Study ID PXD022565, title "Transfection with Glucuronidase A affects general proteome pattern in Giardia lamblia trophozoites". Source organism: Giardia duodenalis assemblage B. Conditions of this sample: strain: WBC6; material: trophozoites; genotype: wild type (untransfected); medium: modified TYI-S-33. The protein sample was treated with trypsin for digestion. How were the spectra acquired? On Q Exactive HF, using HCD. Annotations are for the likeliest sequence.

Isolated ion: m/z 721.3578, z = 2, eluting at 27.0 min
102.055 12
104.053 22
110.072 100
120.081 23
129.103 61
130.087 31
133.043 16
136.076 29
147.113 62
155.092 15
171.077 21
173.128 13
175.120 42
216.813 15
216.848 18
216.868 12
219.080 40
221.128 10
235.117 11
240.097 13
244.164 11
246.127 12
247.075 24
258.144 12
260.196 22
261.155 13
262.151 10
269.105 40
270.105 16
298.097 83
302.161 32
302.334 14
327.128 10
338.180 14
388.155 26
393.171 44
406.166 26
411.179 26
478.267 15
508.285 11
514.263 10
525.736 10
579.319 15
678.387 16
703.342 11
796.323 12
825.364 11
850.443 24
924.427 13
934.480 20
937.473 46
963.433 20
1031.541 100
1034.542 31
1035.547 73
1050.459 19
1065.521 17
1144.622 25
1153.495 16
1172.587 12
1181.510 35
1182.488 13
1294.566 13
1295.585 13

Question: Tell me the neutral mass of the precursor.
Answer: Applying (m/z − 1.00728) × 2 yields 1440.701 Da.

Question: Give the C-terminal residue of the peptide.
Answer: Lysine, i.e. K.

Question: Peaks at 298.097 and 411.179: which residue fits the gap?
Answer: The two peaks differ by 113.082; this matches leucine or isoleucine (L/I), residue mass 113.084.

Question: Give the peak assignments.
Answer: 147.11 y1 +K, 934.48 y8, 1031.54 y9 +P, 1144.62 y10 +L, 298.10 b2 +HC[+57.0215], 411.18 b3 +L, 825.36 b7, 924.43 b8 +V, 1295.59 b11 +IEE, 129.10 y1-H2O, 130.09 y1-NH3, 258.14 y2-H2O, 393.17 b3-H2O, 270.11 a2, 514.26 int PPGYV, 102.06 Imm-E, 110.07 Imm-H, 133.04 Imm-C(cam), 136.08 Imm-Y

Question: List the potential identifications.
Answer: {"HC[+57.0215]LPPGYVIEEK": 0.99}
Further peaks fit a co-eluting peptide: DMEQSGDVAAVYR, 2+, precursor 720.82. Ions: 175.12 y1, 247.08 b2, 338.18 y2, 508.29 y4, 579.32 y5, 678.39 y6, 850.44 y8, 937.47 y9, 1065.52 y10